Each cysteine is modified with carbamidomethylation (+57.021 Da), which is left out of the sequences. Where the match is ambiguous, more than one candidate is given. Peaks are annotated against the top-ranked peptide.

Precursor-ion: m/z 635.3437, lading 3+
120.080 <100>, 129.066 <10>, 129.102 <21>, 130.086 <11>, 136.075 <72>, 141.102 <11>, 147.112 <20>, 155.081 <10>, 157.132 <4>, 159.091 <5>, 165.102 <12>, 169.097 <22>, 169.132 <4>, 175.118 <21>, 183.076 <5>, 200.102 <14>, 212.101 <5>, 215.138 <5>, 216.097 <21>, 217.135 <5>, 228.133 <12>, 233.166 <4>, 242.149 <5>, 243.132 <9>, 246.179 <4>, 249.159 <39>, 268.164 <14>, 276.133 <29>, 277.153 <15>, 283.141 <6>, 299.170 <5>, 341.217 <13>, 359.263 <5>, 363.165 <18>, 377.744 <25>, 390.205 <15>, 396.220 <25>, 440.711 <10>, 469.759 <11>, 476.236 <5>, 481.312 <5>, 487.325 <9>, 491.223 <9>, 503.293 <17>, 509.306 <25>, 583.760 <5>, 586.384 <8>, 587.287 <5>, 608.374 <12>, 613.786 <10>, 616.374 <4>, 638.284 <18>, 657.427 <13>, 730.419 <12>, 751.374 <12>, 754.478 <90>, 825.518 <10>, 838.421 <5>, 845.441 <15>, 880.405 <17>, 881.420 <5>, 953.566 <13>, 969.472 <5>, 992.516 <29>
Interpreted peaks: 147.11 y1+ +K, 246.18 y2+ +V, 359.26 y3+ +L, 487.33 y4+ +Q, 586.38 y5+ +V, 657.43 y6+ +A, 754.48 y7+ +P, 377.74 y7++, 825.52 y8+ +A, 953.57 y10+ +GA, 276.13 b2+ +FQ, 363.17 b3+ +S, 491.22 b4+ +Q, 638.28 b5+ +F, 751.37 b6+ +L, 880.41 b7+ +E, 129.10 y1-H2O+, 130.09 y1-NH3+, 129.07 AG internal, 141.10 AP-CO internal, 169.10 AP internal, 200.10 AGA internal, 215.14 LE-CO internal, 216.10 QS internal, 228.13 VQ internal, 242.15 QL internal, 243.13 LE internal, 268.16 PAV internal, 299.17 AVQ internal, 341.22 VQL internal, 396.22 PAVQ internal, 509.31 PAVQL internal, 608.37 PAVQLV internal, 120.08 immonium F
Peptide: FQSQFLEAGAAPAVQLVK
Reliability: confident
Alternative assignments: nothing close
Mods: none; Molecular formula: C88H138N22O25; Calculated mass: 1903.0203 Da; Precursor error: -5.8 ppm; Share of listed intensity explained: 63%; From protein: RNA polymerase II-associated protein 1 (Rpap1, Q80TE0); Location: 18-35; Neutral mass: 1903.009 Da; Order not shown by the fragments: F1-Q2, G9-A10

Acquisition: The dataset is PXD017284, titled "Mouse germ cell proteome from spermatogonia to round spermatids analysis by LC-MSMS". Organism: Mus musculus. The sample: material: male germ cells; fraction: fraction 4. Proteins were subjected to digestion with trypsin. Instrument and fragmentation method: Q Exactive HF, HCD.